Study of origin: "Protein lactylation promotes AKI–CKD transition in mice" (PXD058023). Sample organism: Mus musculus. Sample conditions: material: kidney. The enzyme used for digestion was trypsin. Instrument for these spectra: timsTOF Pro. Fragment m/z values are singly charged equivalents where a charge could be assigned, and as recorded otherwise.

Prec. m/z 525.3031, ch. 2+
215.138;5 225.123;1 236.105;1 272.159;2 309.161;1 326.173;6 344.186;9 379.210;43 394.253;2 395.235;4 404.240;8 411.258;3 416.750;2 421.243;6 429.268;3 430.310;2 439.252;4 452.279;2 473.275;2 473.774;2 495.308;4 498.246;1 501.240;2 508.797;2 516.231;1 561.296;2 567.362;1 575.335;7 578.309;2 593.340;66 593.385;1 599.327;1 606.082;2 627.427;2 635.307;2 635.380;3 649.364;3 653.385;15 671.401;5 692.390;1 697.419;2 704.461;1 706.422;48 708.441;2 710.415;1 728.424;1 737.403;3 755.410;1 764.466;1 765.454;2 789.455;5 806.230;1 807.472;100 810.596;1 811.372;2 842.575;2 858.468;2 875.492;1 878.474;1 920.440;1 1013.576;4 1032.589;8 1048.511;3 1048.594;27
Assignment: EITLK(+86.04)GFR, 90%
Modified residues: hydroxyisobutyrylation on K5 | Elemental formula: C48H80N12O14 | Precursor error: -0.0 ppm | Intensity explained: 74% | Backbone bonds with an ion: 6 of 7 | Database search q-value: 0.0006 | Stretches of unproven order: E1-I2
Peak labels:
a2	215.14
b2-H2O	225.12
b3-H2O	326.17
b3	344.19
y3	379.21
y6-H2O²⁺	395.24
y6²⁺	404.24
b4-H2O	439.25
y4-H2O	575.34
y4	593.34
b5-H2O	653.39
b5	671.40
y5	706.42
b6-H2O	710.42
b6	728.42
y6-H2O	789.46
y6	807.47
b7-NH3	858.47
b7	875.49